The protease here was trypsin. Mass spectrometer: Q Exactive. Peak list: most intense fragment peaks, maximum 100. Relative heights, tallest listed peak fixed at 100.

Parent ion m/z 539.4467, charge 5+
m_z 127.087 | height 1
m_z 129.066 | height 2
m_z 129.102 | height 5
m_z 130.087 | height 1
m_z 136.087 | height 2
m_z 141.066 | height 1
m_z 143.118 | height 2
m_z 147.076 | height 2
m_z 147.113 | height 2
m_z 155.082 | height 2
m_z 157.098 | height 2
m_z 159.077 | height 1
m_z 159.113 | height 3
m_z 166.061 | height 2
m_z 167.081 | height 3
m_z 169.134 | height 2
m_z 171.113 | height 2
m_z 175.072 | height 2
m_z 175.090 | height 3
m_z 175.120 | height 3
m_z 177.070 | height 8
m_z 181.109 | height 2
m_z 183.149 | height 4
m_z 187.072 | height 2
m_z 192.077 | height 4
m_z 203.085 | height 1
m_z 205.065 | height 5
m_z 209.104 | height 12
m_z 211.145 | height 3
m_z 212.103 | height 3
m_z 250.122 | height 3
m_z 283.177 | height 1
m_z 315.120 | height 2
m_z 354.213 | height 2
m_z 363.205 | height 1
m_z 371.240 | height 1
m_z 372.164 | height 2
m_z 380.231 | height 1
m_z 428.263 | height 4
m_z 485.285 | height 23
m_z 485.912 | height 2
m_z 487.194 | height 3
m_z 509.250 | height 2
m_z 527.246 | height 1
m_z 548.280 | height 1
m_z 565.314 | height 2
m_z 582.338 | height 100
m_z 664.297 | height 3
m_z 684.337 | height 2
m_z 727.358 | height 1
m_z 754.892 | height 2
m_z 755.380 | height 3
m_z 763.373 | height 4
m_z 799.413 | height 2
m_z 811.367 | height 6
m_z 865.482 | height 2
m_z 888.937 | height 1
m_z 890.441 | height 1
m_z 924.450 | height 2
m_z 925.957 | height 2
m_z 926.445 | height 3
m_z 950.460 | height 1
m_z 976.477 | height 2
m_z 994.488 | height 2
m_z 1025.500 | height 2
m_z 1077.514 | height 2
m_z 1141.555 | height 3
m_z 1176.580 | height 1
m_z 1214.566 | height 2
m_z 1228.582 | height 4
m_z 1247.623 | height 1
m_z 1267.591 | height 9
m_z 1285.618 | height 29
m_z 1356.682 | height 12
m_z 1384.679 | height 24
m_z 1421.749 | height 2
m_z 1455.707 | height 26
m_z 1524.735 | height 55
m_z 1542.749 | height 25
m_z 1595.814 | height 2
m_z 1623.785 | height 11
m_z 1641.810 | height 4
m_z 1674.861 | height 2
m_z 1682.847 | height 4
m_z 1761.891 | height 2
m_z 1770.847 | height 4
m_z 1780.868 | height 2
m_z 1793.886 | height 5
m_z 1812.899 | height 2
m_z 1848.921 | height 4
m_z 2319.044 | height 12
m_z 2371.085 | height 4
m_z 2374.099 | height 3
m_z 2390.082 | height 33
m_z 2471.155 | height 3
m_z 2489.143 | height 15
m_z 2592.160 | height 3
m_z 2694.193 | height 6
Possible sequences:
1) TCVADESHAGCEKSLHTLFGDELCK, probability 99%
Mass error: +1.5 ppm
Bond coverage: 11 of 24
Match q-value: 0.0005
From protein: Albumin (ALB, P02769)
Residues: 76-100
Peak assignments: 147.113 = y1+ | 250.122 = y2+ | 363.205 = y3+ | 664.297 = y6+ | 811.367 = y7+ | 924.450 = y8+ | 1025.500 = y9+ | 2319.044 = y21+ | 2390.082 = y22+ | 2489.143 = y23+ | 2592.160 = y24+ | 205.065 = b2+ | 129.102 = y1-H2O+ | 130.087 = y1-NH3+ | 2471.155 = y23-H2O+ | 177.070 = a2+